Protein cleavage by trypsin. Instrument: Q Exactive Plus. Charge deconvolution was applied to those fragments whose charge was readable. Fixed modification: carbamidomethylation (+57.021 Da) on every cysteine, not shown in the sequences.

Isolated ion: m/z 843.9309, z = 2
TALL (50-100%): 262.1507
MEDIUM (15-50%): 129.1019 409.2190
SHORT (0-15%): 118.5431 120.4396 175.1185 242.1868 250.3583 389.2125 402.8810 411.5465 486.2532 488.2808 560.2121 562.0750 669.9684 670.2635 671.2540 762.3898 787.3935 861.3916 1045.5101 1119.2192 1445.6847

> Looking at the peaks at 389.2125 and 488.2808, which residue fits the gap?
That is a gap of 99.0683, so it matches valine (V) (residue mass 99.0684).

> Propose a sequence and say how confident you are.
IKEDGVAIDEEVNQK
Confidence: 99%
Close rivals: nothing close

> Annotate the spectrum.
129.10 y1-H2O
242.19 b2
389.21 y3
486.25 b4
488.28 y4
787.39 y14++
861.39 y7
1045.51 y9
1445.68 y13

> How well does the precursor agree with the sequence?
The calculated value is m/z 843.9309, and the resulting error is 0.0 ppm.

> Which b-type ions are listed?
b2 and b4.

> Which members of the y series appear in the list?
y3, y4, y7, y9, y13 and y14.

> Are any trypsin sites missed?
1, C-terminal to K2.